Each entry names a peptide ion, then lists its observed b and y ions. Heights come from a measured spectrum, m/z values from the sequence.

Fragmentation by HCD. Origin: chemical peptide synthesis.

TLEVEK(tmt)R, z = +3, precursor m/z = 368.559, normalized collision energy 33
<peaks>
peak 445.269 100 "y5(2+)"
peak 501.811 33 "y6(2+)"
peak 266.692 29 "y2(2+)"
peak 380.748 26 "y4(2+)"
peak 175.119 18 "y1"
peak 215.139 6 "b2"
peak 331.213 4 "y3(2+)"
</peaks>

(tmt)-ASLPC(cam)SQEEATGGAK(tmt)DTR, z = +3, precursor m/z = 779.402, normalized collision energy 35
<peaks>
peak 276.167 100 "y2"
peak 501.323 54 "b3"
peak 1031.020 46 "b16(2+)"
peak 918.441 30 "y15(2+)"
peak 388.239 29 "b2"
peak 301.207 14 "b1"
peak 758.407 14 "b5"
peak 175.119 11 "y1"
peak 933.531 11 "y7"
peak 1034.579 10 "y8"
peak 1105.616 10 "y9"
peak 553.312 9 "y9(2+)"
peak 845.439 9 "b6"
peak 973.497 8 "b7"
peak 1018.499 8 "y17(2+)"
peak 1234.659 7 "y10"
peak 617.833 6 "y10(2+)"
peak 1081.544 6 "b17(2+)"
peak 1102.540 6 "b8"
peak 1231.583 6 "b9"
peak 1363.702 5 "y11"
peak 876.510 4 "y6"
peak 974.983 4 "y16(2+)"
peak 467.269 3 "y7(2+)"
peak 517.793 3 "y8(2+)"
peak 1302.620 3 "b10"
peak 1835.875 3 "y15"
peak 391.194 2 "y3"
peak 682.354 2 "y11(2+)"
peak 746.384 2 "y12(2+)"
peak 789.900 2 "y13(2+)"
peak 869.915 2 "y14(2+)"
peak 1403.667 2 "b11"
peak 1578.792 2 "y13"
peak 438.759 1 "y6(2+)"
peak 598.376 1 "b4"
peak 748.451 1 "y4"
peak 819.489 1 "y5"
peak 1460.689 1 "b12"
peak 1491.760 1 "y12"
peak 1738.823 1 "y14"
</peaks>

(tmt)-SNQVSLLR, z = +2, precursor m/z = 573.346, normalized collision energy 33
<peaks>
peak 175.119 100 "y1"
peak 858.488 34 "b6"
peak 745.404 28 "b5"
peak 559.304 23 "b3"
peak 971.572 20 "b7"
peak 658.372 19 "b4"
peak 317.202 13 "b1"
peak 829.489 10 "y7"
peak 587.388 8 "y5"
peak 431.245 7 "b2"
peak 488.319 7 "y4"
peak 288.203 5 "y2"
peak 715.446 4 "y6"
peak 401.287 3 "y3"
</peaks>